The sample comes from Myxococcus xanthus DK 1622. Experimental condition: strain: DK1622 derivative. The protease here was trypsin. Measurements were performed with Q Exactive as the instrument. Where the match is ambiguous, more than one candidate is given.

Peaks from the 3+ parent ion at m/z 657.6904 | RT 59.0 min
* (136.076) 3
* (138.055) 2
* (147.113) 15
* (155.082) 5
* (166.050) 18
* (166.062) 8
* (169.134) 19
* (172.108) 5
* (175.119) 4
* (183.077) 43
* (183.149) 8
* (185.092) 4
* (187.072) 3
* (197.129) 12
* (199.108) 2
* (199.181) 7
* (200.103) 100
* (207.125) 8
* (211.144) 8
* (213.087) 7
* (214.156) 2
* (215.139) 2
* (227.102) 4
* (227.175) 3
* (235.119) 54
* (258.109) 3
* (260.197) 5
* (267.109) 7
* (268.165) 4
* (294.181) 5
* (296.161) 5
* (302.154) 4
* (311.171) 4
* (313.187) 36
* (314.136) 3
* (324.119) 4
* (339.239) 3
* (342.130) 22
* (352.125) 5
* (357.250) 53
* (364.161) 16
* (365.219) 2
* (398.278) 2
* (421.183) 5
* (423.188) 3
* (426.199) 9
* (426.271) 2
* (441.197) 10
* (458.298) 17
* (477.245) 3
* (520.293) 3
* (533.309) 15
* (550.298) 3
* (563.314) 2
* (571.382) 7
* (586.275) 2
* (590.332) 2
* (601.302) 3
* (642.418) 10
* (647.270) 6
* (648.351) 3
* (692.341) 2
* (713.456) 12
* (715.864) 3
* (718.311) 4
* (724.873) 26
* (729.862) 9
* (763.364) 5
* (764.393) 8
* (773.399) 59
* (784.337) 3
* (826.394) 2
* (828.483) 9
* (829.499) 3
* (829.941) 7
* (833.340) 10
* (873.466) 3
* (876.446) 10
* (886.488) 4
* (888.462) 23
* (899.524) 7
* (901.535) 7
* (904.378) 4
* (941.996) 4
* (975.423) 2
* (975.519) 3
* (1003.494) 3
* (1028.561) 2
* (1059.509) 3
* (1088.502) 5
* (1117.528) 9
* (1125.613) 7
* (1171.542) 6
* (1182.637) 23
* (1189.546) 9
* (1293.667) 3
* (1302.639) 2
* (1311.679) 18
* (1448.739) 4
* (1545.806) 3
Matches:
1) AQLIPHEGPEADAALTPLK (prob. 99%)
Chemical formula: C88H143N23O28; Calculated mass: 1970.0473 Da; Matched intensity: 68%; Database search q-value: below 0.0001; Species: Myxococcus xanthus; Precursor neutral mass: 1970.049 Da; Order taken from the database: A1-Q2
Ions assigned: 147.11 y1, 155.08 int. GP, 172.11 a2, 183.08 b2-NH3, 183.15 int. IP-CO, 187.07 int. EG, 197.13 int. LT-H2O, 199.11 int. TP, 199.18 int. LI-CO, 200.10 b2, 207.13 int. PH-CO, 211.14 int. IP, 215.14 int. LT, 227.10 int. PE, 227.18 int. LI, 235.12 int. PH, 258.11 int. ADA, 260.20 y2, 267.11 int. HE, 296.16 b3-NH3, 313.19 b3, 339.24 y3-H2O, 357.25 y3, 364.16 int. PHE, 398.28 a4, 421.18 int. PHEG, 426.27 b4, 458.30 y4, 477.25 int. IPHE, 563.31 y11++, 571.38 y5, 642.42 y6, 713.46 y7, 715.86 y14-H2O++, 724.87 y14++, 764.39 y15-H2O++, 773.40 y15++, 828.48 y8, 829.94 y16++, 886.49 y17++, 899.52 y9, 942.00 y18-NH3++, 1028.56 y10, 1125.61 y11, 1182.64 y12, 1293.67 y13-H2O, 1311.68 y13, 1448.74 y14